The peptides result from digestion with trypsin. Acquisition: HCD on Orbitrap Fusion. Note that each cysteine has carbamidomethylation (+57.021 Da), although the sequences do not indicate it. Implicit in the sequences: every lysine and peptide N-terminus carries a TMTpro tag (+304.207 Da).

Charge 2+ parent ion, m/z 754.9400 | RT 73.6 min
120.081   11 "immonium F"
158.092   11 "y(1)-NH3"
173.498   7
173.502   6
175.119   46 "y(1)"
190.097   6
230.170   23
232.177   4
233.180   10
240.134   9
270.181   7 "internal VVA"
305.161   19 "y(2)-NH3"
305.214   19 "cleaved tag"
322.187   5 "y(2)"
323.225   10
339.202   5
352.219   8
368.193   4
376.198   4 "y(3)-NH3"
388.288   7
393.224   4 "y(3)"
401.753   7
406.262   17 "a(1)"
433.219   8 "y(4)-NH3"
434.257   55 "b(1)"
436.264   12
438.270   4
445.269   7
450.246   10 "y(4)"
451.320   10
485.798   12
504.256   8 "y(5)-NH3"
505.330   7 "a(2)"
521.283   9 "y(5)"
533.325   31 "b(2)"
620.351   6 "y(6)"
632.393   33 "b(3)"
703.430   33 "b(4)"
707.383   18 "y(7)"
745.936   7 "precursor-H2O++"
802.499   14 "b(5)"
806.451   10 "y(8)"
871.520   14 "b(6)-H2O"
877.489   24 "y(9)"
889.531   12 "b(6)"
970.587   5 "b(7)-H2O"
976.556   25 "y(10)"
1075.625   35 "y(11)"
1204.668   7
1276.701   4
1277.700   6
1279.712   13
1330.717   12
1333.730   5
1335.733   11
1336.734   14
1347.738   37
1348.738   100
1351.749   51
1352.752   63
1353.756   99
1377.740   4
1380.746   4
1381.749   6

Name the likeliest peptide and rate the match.
1. EVVAVSVAGAFR [confident]

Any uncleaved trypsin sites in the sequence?
No missed sites.

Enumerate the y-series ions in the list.
y1, y2, y3, y4, y5, y6, y7, y8, y9, y10 and y11.